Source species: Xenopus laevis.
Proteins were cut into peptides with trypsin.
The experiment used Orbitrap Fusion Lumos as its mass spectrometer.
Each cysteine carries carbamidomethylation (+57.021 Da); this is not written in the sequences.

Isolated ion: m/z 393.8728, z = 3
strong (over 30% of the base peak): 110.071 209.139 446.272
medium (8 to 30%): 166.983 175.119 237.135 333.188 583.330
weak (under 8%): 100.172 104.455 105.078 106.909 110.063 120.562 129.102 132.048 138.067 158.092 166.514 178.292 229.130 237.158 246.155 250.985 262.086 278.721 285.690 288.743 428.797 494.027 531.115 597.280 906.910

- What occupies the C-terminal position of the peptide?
  It is arginine (R).

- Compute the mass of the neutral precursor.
  M = (m/z − 1.00728) × 3 = 1178.597 Da.

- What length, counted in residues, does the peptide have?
  10 residues long.

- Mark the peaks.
  175.12 (y1), 246.16 (y2), 333.19 (y3), 446.27 (y4), 583.33 (y5), 237.14 (b2), 597.28 (b5), 158.09 (y1-NH3), 229.13 (y2-NH3), 209.14 (a2), 262.09 (internal-M(ox)N), 110.07 (imm H)

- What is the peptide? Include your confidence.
  HVM(ox)NVHLSAR
Certainty: very strong, 99%
Also possible: none

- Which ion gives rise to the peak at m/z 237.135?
  The m/z 237.135 peak is b2, meaning the first 2 residues (HV), charge 1+.

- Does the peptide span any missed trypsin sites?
  None.

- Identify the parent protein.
  DNA replication licensing factor mcm5-A (mcm5-a, P55862), residues 536 to 545; number of other genes with the same peptide: 1.

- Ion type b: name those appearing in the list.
  b2 and b5.